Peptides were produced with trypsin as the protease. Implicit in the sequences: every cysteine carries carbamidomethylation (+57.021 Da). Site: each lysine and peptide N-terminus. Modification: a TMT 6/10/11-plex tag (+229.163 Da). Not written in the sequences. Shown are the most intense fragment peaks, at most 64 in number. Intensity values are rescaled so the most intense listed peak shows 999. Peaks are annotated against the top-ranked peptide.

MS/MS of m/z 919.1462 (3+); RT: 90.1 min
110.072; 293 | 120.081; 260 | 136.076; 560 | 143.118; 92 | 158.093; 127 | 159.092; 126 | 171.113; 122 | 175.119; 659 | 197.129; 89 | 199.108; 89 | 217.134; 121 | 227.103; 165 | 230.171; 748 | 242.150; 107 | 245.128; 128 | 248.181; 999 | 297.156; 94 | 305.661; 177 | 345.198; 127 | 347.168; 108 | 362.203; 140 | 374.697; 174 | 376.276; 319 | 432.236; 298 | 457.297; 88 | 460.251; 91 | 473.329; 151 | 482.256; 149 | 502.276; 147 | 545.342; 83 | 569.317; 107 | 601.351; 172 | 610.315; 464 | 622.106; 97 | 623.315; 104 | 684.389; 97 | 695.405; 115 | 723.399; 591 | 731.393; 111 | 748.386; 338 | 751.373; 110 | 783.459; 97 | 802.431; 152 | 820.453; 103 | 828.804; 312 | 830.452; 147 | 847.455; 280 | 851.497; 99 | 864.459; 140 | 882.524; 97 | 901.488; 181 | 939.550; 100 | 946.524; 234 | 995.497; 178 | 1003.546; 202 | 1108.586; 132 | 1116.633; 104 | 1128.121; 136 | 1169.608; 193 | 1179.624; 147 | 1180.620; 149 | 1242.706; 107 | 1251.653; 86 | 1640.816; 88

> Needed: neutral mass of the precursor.
It is 2754.417 Da, since (m/z − 1.00728) × 3 gives that value.

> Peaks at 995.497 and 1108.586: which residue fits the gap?
Between the peaks lies a gap of 113.089, matching leucine or isoleucine (L/I), for which the residue mass is 113.084.

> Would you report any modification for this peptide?
Yes, this peptide has oxidation on M5.

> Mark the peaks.
175.119 [y1] | 347.168 [y3] | 460.251 [y4] | 623.315 [y5] | 751.373 [y6] | 864.459 [y7] | 995.497 [y8] | 1108.586 [y9] | 1179.624 [y10] | 457.297 [b2] | 601.351 [b4] | 748.386 [b5] | 847.455 [b6] | 946.524 [b7] | 1003.546 [b8] | 1116.633 [b9] | 158.093 [y1-NH3] | 684.389 [b5-CH4SO] | 783.459 [b6-CH4SO] | 882.524 [b7-CH4SO] | 939.550 [b8-CH4SO] | 136.076 [imm(Y)] | 230.171 [whole tag] | 1180.620 [y10 isotope]

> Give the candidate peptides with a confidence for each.
VQSGM(ox)VVGLGSGSTAALMIQYLGDR
Estimated confidence: 0.99